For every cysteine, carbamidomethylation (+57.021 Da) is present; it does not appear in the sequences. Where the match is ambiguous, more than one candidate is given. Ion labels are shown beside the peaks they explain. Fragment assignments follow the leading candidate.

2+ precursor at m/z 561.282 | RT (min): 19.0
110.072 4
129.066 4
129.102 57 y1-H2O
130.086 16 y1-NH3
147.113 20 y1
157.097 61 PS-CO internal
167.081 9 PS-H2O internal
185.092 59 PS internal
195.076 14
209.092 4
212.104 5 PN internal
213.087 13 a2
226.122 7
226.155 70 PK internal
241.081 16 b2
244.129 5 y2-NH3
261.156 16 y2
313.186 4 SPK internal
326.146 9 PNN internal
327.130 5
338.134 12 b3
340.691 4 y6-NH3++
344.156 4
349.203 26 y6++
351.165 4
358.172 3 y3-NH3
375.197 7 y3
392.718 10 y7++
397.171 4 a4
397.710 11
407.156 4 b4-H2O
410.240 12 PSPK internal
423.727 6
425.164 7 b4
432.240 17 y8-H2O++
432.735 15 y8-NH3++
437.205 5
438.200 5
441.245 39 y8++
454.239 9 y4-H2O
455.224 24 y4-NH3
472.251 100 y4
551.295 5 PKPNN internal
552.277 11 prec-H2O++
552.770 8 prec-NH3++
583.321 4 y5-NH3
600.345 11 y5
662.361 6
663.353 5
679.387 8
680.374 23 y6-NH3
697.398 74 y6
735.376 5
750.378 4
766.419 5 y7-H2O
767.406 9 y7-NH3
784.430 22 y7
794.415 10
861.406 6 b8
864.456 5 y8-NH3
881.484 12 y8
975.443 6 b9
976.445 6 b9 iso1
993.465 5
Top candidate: (pyro)-QEPSPKPNNK (99%)
Calculated mass: 1120.5513 Da
Share of listed intensity explained: 88%
Bond coverage: 8 of 9

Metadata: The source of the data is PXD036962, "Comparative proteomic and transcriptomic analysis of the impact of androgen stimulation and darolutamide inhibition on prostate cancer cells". Sample origin: Homo sapiens. Proteins were subjected to digestion with trypsin. Instrument: Q Exactive Plus, HCD.